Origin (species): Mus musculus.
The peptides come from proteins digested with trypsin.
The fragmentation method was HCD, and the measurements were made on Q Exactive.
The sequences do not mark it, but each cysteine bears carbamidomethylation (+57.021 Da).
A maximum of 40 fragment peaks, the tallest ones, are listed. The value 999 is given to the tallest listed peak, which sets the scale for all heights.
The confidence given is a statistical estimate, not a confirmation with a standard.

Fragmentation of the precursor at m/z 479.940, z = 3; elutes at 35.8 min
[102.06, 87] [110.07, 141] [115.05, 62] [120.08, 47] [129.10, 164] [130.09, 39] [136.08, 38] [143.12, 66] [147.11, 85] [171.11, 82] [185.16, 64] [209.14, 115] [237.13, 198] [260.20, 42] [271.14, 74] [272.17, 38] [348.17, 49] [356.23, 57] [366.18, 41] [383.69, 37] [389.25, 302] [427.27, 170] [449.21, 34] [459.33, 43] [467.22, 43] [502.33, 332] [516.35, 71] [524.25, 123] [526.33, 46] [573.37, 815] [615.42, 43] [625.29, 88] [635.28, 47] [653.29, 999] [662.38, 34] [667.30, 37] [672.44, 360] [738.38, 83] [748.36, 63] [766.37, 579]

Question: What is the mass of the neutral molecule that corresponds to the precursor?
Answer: 1436.798 Da, obtained as 3 × (m/z − 1.00728).

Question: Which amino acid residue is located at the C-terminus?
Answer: Lysine (K)

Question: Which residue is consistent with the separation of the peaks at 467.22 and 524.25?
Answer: Measured gap 57.03 versus residue mass 57.02: a match to glycine (G).

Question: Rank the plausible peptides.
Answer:
  HVETGEIVALK(gg)K, probability 99%

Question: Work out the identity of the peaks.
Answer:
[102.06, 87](imm E) [110.07, 141](imm H) [115.05, 62](unassigned) [120.08, 47](unassigned) [129.10, 164](y1-H2O) [130.09, 39](y1-NH3) [136.08, 38](unassigned) [143.12, 66](int(VA-CO)) [147.11, 85](y1) [171.11, 82](int(VA)) [185.16, 64](unassigned) [209.14, 115](a2) [237.13, 198](b2) [260.20, 42](unassigned) [271.14, 74](unassigned) [272.17, 38](unassigned) [348.17, 49](b3-H2O) [356.23, 57](int(LK(gg))) [366.18, 41](b3) [383.69, 37](b7++) [389.25, 302](y2) [427.27, 170](int(ALK(gg))) [449.21, 34](b4-H2O) [459.33, 43](unassigned) [467.22, 43](b4) [502.33, 332](y3) [516.35, 71](unassigned) [524.25, 123](b5) [526.33, 46](int(VALK(gg))) [573.37, 815](y4) [615.42, 43](unassigned) [625.29, 88](a6) [635.28, 47](b6-H2O) [653.29, 999](b6) [662.38, 34](unassigned) [667.30, 37](unassigned) [672.44, 360](y5) [738.38, 83](a7) [748.36, 63](b7-H2O) [766.37, 579](b7)

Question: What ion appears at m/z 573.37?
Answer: The peak at m/z 573.37 comes from y4, that is, the last 4 residues (ALKK), charge 1+.